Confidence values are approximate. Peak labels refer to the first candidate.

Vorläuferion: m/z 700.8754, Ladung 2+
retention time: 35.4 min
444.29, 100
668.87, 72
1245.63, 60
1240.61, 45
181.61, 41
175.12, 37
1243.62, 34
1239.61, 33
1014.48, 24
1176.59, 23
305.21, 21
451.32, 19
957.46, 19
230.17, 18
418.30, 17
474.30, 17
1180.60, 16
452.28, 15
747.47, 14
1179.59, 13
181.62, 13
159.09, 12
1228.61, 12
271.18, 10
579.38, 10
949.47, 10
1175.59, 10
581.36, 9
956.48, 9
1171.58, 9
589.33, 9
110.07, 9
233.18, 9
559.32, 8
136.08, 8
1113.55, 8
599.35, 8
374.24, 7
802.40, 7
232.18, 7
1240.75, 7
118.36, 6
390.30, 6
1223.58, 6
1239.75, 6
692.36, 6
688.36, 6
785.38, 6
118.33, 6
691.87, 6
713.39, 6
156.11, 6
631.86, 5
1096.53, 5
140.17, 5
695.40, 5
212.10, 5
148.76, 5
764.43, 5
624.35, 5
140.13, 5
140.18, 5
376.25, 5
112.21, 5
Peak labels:
175.12  y1
271.18  y2-NH3
305.21  cleaved tag
444.29  y4
452.28  b1
559.32  y5
599.35  b2
688.36  y6
691.87  precursor-H2O++
692.36  precursor-NH3++
713.39  b3
785.38  y7-NH3
802.40  y7
949.47  y8
957.46  b5
1014.48  b6
1113.55  b7
Suggested sequence: [+304.2071]-FFNEDGVIR (confident, 99%)
Mods: a TMTpro tag on the N-terminus | Chemical formula: C58[13C]7H98N14[15N]2O18 | Theoretical neutral mass: 1399.7421 Da | Mass error: -4.1 ppm | Intensity explained: 31% | Taxon: Homo sapiens | Observed mass: 1399.736 Da

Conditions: Organism: Homo sapiens. Sample conditions: material: Merkel cell carcinoma cells. Cleavage enzyme: trypsin. Instrument: Orbitrap Eclipse, HCD.